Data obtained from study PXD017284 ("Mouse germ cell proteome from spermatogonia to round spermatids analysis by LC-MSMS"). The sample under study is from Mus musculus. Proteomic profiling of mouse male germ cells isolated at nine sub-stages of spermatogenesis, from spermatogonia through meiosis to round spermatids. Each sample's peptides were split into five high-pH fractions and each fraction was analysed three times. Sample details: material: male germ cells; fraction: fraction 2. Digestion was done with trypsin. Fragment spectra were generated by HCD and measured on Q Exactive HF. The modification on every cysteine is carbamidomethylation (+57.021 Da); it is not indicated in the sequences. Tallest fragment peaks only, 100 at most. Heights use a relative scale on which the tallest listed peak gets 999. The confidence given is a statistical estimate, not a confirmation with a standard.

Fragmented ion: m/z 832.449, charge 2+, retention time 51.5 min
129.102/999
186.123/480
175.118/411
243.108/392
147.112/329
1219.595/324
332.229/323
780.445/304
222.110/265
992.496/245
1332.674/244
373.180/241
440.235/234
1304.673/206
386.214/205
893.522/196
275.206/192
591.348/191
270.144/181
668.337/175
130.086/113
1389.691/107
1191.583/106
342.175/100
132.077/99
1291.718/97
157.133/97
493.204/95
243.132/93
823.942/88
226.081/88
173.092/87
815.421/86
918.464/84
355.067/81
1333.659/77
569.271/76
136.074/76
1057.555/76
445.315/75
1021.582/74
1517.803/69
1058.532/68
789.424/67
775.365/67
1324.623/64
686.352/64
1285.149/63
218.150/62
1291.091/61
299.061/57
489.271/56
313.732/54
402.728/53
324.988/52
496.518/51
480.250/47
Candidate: RTDIFGVEETAIGKK
Match probability: 99%
Modified residues: none | Chemical formula: C73H122N20O24 | Share of listed intensity explained: 43% | Cleavages seen: 7 of 14 | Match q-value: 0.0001 | Precursor neutral mass: 1662.883 Da
Labelled peaks:
- y1-H2O, 129.10
- y1-NH3, 130.09
- y1, 147.11
- y2, 275.21
- y3, 332.23
- b3, 373.18
- b7-H2O++, 386.21
- y4, 445.32
- b13-H2O++, 686.35
- b7, 789.42
- parent-NH3++, 823.94
- b8, 918.46
- b11, 1219.60
- y12, 1291.72
- a12, 1304.67
- b12, 1332.67
- b13, 1389.69
- b14, 1517.80